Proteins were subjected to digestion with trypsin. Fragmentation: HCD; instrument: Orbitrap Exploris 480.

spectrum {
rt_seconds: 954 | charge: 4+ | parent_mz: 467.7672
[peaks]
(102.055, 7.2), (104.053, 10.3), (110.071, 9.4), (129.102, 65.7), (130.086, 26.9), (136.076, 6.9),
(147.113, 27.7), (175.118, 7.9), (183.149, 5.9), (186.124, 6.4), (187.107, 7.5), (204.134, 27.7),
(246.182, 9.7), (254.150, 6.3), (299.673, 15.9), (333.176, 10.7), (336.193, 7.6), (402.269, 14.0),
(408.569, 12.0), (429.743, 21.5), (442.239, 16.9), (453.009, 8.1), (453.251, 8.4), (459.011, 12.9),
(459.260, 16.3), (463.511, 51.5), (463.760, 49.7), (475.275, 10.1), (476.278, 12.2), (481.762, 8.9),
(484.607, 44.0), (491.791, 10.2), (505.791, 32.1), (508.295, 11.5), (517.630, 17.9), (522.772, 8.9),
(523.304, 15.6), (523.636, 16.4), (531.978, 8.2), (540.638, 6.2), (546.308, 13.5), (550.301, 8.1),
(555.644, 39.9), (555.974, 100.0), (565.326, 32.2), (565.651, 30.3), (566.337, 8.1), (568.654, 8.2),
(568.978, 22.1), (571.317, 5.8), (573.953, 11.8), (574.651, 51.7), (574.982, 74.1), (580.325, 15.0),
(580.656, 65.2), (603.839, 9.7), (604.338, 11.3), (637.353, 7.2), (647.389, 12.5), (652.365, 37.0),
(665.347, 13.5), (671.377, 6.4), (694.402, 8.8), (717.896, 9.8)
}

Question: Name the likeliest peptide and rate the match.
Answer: RVADRLIGEGRVEVNGK
Conf.: confident, 99%

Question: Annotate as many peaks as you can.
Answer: {"y1": 147.113, "y2": 204.134, "y8 2+": 429.743, "y10 2+": 522.772, "y13 3+": 476.278, "y16 3+": 571.317, "b4": 442.239, "b5 2+": 299.673, "b9 2+": 505.791, "b11 3+": 408.569, "b13 3+": 484.607, "b14 3+": 517.630, "b15 3+": 555.644, "b16 3+": 574.651, "y1-H2O": 129.102, "y1-NH3": 130.086, "y2-H2O": 186.124, "y2-NH3": 187.107, "b5-H2O": 580.325, "b6-NH3": 694.402, "b11-NH3 2+": 603.839, "b13-NH3 2+": 717.896, "prec-NH3 4+": 463.511, "imm E": 102.055, "prec-NH3 4+ isotope": 463.760, "b16 3+ isotope": 574.982, "b11-NH3 2+ isotope": 604.338}

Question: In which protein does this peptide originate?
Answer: Pseudouridine synthase (Amuc_0242, B2UMD6), residues 29 to 45.

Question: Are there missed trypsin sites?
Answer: After R1, R5 and R11; 3 in total.

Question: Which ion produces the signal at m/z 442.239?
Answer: Identity of m/z 442.239: b4 - the first 4 residues (RVAD), charge 1+.